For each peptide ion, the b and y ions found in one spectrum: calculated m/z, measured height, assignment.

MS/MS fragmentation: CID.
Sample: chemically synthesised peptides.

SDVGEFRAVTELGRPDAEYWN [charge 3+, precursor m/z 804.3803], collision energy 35
302.135 4 b3
319.140 2 y2
359.156 1 b4
396.188 1 b7^2+
431.706 1 b8^2+
481.241 1 b9^2+
482.203 2 y3
488.199 1 b5
554.246 1 y9^2+
596.286 2 b11^2+
610.788 1 y10^2+
611.246 1 y4
635.267 1 b6
652.828 4 b12^2+
675.310 1 y11^2+
681.338 4 b13^2+
682.283 2 y5
725.833 2 y12^2+
759.389 33 b14^2+
791.368 1 b7
797.310 1 y6
807.915 1 b15^2+
862.405 1 b8
865.429 2 b16^2+
888.937 1 y15^2+
894.363 5 y7
900.947 9 b17^2+
961.474 2 b9
962.471 1 y16^2+
965.469 43 b18^2+
1026.992 1 y17^2+
1047.000 100 b19^2+
1050.464 2 y8
1055.503 2 y18^2+
1062.521 1 b10
1105.037 1 y19^2+
1107.485 1 y9
1140.040 27 b20^2+
1191.564 1 b11
1220.569 1 y10
1304.648 1 b12
1349.612 1 y11
1361.670 1 b13
1450.660 1 y12
1614.823 1 b15

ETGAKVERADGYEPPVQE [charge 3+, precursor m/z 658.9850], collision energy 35
231.098 1 b2
276.119 8 y2
358.185 1 b7^2+
359.156 1 b4
375.187 1 y3
436.235 1 b8^2+
471.754 1 b9^2+
472.240 1 y4
487.251 1 b5
529.267 1 b10^2+
569.293 22 y5
586.320 1 b6
630.796 1 y11^2+
639.310 2 b12^2+
695.318 17 y12^2+
698.336 1 y6
703.831 64 b13^2+
715.362 1 b7
744.852 1 y13^2+
752.357 13 b14^2+
800.884 2 b15^2+
844.418 1 y15^2+
850.418 100 b16^2+
861.399 1 y7
871.463 1 b8
872.929 1 y16^2+
914.447 71 b17^2+
918.420 1 y8
923.453 1 y17^2+
942.500 1 b9
1033.447 1 y9
1057.527 1 b10
1260.585 1 y11
1277.612 1 b12
1389.628 1 y12
1406.655 1 b13

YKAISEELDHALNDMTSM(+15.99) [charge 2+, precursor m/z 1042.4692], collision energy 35
354.133 15 y3
363.203 5 b3
476.287 10 b4
485.173 16 y4
518.215 3 y9^2+
525.261 3 b9^2+
563.319 5 b5
593.791 3 b10^2+
600.200 6 y5
629.309 3 b11^2+
632.271 4 y11^2+
685.851 6 b12^2+
692.361 14 b6
714.243 21 y6
742.873 7 b13^2+
761.313 8 y13^2+
800.386 21 b14^2+
804.829 7 y14^2+
821.404 15 b7
827.327 22 y7
861.371 23 y15^2+
865.906 45 b15^2+
898.365 35 y8
916.430 100 b16^2+
934.488 50 b8
960.938 15 y17^2+
1035.423 10 y9
1049.515 14 b9
1150.450 28 y10
1186.574 42 b10
1257.611 31 b11
1263.534 17 y11
1370.695 82 b12
1392.577 18 y12
1484.738 33 b13
1521.620 10 y13
1599.765 40 b14
1608.652 32 y14
1721.736 8 y15
1730.805 31 b15
1792.773 11 y16
1831.853 13 b16
1918.885 3 b17

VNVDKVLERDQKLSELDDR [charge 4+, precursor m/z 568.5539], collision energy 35
175.119 6 y1
203.090 1 y3^2+
214.119 9 b2
259.632 1 y4^2+
278.658 1 b5^2+
290.146 31 y2
313.187 2 b3
324.153 1 y5^2+
328.192 1 b6^2+
367.669 1 y6^2+
368.528 1 y9^3+
390.216 1 b10^3+
405.173 5 y3
424.211 2 y7^2+
428.214 3 b4
449.256 1 b8^2+
458.904 3 y11^3+
475.600 1 b12^3+
488.259 2 y8^2+
501.918 3 y12^3+
518.257 12 y4
527.306 3 b9^2+
539.613 14 y13^3+
542.305 4 b14^3+
552.288 3 y9^2+
556.309 3 b5
572.636 1 y14^3+
585.320 27 b15^3+
609.802 5 y10^2+
647.299 11 y5
648.849 3 b11^2+
655.377 8 b6
686.699 100 y17^3+
712.896 23 b12^2+
734.332 23 y6
752.374 4 y12^2+
768.461 2 b7
769.438 7 b13^2+
808.916 10 y13^2+
812.954 1 b14^2+
847.416 7 y7
858.450 9 y14^2+
877.476 2 b15^2+
897.504 1 b8
922.497 2 y15^2+
934.018 3 b16^2+
975.511 1 y8
980.011 2 y16^2+
991.531 1 b17^2+
1029.545 1 y17^2+
1049.045 1 b18^2+
1053.605 1 b9
1086.566 1 y18^2+
1103.569 1 y9
1168.632 1 b10
1218.596 1 y10
1296.691 1 b11
1424.786 1 b12
1537.870 1 b13

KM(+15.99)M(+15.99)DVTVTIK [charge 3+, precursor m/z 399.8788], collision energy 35
147.113 4 y1
181.126 1 y3^2+
212.090 1 b3^2+
230.660 4 y4^2+
260.197 4 y2
269.604 3 b4^2+
276.138 1 b2
281.184 17 y5^2+
319.138 67 b5^2+
330.718 1 y6^2+
361.245 13 y3
369.662 27 b6^2+
388.232 38 y7^2+
419.196 6 b7^2+
423.173 2 b3
460.313 23 y4
469.720 4 b8^2+
526.262 9 b9^2+
535.267 9 y9^2+
538.200 12 b4
561.361 100 y5
637.268 10 b5
660.429 1 y6
738.316 2 b6
775.456 1 y7
837.384 1 b7
922.491 1 y8
938.432 1 b8

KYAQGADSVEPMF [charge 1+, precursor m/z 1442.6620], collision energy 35
491.261 3 b4
523.222 7 y4
548.283 2 b5
619.320 8 b6
622.291 1 y5
709.323 1 y6
734.347 43 b7
821.379 6 b8
824.349 1 y7
895.387 1 y8
920.447 34 b9
952.408 2 y9
1049.490 100 b10
1080.467 2 y10
1146.543 2 b11
1151.504 2 y11
1277.583 13 b12
1314.567 1 y12

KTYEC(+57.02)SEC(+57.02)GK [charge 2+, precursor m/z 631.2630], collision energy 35
204.134 6 y2
230.150 5 b2
290.623 1 y5^2+
364.165 19 y3
493.208 3 y4
522.256 15 b4
529.700 9 b8^2+
558.210 4 b9^2+
567.216 4 y9^2+
580.240 12 y5
682.286 6 b5
740.270 38 y6
769.319 4 b6
869.313 22 y7
898.361 20 b7
1032.376 47 y8
1058.392 7 b8
1115.413 23 b9
1133.424 100 y9

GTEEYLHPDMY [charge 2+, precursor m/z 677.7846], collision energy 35
288.119 2 b3
313.122 11 y2
388.176 3 y6^2+
417.162 14 b4
428.149 2 y3
464.214 1 b8^2+
469.707 3 y7^2+
525.201 99 y4
534.229 3 y8^2+
580.225 17 b5
598.750 20 y9^2+
649.274 8 y10^2+
662.260 78 y5
693.309 19 b6
775.344 46 y6
830.368 100 b7
927.421 2 b8
938.408 41 y7
1042.448 13 b9
1067.450 23 y8
1173.488 41 b10
1196.493 12 y9

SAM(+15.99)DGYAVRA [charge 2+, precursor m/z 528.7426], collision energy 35
159.076 1 b2
246.156 32 y2
290.166 1 y5^2+
306.112 5 b3
318.677 1 y6^2+
345.224 18 y3
376.190 1 y7^2+
416.262 45 y4
421.139 13 b4
449.708 100 y8^2+
478.160 6 b5
484.219 33 b9^2+
485.227 30 y9^2+
579.325 15 y5
636.346 23 y6
641.224 16 b6
712.261 9 b7
751.373 39 y7
811.329 25 b8
898.409 10 y8
967.430 1 b9
969.446 1 y9

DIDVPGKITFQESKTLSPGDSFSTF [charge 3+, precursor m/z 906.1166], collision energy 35
267.134 1 y2
344.145 10 b3
354.166 1 y3
443.214 10 b4
501.234 1 y4
540.266 1 b5
588.266 2 y5
597.288 1 b6
643.817 1 y12^2+
672.346 1 b12^2+
687.333 2 y13^2+
703.293 1 y6
715.862 3 b13^2+
725.383 1 b7
751.854 1 y14^2+
760.315 2 y7
779.909 5 b14^2+
815.883 1 y15^2+
830.433 5 b15^2+
838.467 4 b8
857.368 100 y8
886.975 88 b16^2+
889.418 2 y16^2+
930.491 86 b17^2+
939.515 2 b9
944.400 51 y9
979.017 1 b18^2+
996.483 1 y18^2+
1007.528 1 b19^2+
1057.484 2 y10
1060.531 1 y19^2+
1065.042 14 b20^2+
1086.583 3 b10
1089.042 1 y20^2+
1108.558 8 b21^2+
1137.568 31 y21^2+
1158.531 5 y11
1182.092 22 b22^2+
1187.102 2 y22^2+
1214.642 3 b11
1225.608 13 b23^2+
1244.616 5 y23^2+
1276.132 5 b24^2+
1286.626 1 y12
1343.684 3 b12
1373.658 1 y13
1430.716 2 b13
1502.701 1 y14
1558.811 1 b14
1630.760 1 y15
1772.943 1 b16

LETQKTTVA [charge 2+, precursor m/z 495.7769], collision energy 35
189.123 9 y2
243.134 45 b2
260.160 1 y5^2+
290.171 2 y3
324.190 1 y6^2+
344.182 7 b3
351.195 1 b6^2+
374.714 21 y7^2+
391.219 5 y4
401.719 6 b7^2+
439.235 3 y8^2+
451.253 77 b8^2+
472.240 14 b4
519.314 11 y5
600.335 8 b5
647.372 11 y6
701.383 5 b6
748.420 100 y7
802.430 23 b7
877.463 3 y8
901.499 7 b8

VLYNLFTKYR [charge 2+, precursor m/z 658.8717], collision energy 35
213.160 5 b2
338.182 11 y2
357.700 1 y5^2+
376.223 3 b3
414.242 3 y6^2+
466.277 8 y3
471.264 6 y7^2+
490.266 5 b4
490.284 5 b8^2+
552.795 100 y8^2+
567.325 23 y4
603.350 8 b5
609.338 37 y9^2+
714.393 53 y5
750.419 3 b6
827.477 22 y6
851.466 1 b7
941.520 31 y7
979.561 2 b8
1104.584 35 y8
1142.625 5 b9
1217.668 1 y9

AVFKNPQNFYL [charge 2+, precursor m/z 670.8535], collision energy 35
295.165 30 y2
318.181 6 b3
329.190 5 b6^2+
393.219 2 b7^2+
442.234 9 y3
446.276 9 b4
450.240 3 b8^2+
512.267 9 y8^2+
523.775 28 b9^2+
556.277 10 y4
560.319 31 b5
585.801 40 y9^2+
605.306 100 b10^2+
635.335 8 y10^2+
657.372 4 b6
684.335 2 y5
781.388 28 y6
785.430 17 b7
895.431 21 y7
899.473 16 b8
1023.526 11 y8
1046.542 50 b9
1170.594 13 y9
1209.605 3 b10